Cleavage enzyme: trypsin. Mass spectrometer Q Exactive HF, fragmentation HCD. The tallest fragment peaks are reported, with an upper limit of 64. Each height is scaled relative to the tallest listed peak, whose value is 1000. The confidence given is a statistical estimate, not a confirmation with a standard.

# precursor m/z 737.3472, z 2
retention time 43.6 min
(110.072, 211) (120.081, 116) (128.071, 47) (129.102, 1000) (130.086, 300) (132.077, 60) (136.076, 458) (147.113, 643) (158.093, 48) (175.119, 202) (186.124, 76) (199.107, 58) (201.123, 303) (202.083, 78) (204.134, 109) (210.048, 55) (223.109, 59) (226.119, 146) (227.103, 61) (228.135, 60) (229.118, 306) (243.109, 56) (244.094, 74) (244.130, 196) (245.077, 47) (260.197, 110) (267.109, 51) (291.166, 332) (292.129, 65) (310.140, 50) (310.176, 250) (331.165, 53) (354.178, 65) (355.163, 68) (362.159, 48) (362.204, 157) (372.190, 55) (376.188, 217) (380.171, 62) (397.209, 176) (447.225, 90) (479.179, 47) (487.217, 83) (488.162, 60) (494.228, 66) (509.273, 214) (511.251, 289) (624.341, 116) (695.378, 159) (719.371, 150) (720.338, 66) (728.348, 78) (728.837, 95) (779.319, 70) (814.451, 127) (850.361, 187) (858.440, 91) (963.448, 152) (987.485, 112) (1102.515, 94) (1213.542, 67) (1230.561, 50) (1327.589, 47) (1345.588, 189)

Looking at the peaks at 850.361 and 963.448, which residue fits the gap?
It works out to 113.087, which fits leucine or isoleucine (L/I) (residue mass 113.084).

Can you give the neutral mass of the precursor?
A neutral mass of 1472.680 Da follows from (m/z − 1.00728) × 2.

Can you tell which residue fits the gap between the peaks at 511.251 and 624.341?
Here the gap is 113.090, a match for leucine or isoleucine (L/I) with its residue mass of 113.084.

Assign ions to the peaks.
y1 +K at 147.11 | y2 +Y at 310.18 | y3 +S at 397.21 | y4 +N at 511.25 | y5 +I at 624.34 | y6 +A at 695.38 | y7 +Y at 858.44 | y8 +E at 987.49 | y9 +D at 1102.52 | y10 +Q at 1230.56 | y11 +D at 1345.59 | b2 +KD at 244.13 | b3 +Q at 372.19 | b4 +D at 487.22 | b6 +EY at 779.32 | b7 +A at 850.36 | b8 +I at 963.45 | b11 +NSY at 1327.59 | y1-H2O at 129.10 | y1-NH3 at 130.09 | y4-NH3 at 494.23 | y10-NH3 at 1213.54 | b2-H2O at 226.12 | b2-NH3 at 227.10 | b3-H2O at 354.18 | b3-NH3 at 355.16 | p-H2O^2+ at 728.35 | p-NH3^2+ at 728.84 | NS internal at 202.08 | IN internal at 228.14 | DQ internal at 244.09 | DE internal at 245.08 | DEYA internal at 479.18 | DQDE internal at 488.16 | Imm-Y at 136.08

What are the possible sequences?
KDQDEYAINSYK
Est. probability: 0.99
Alternative assignments: n/a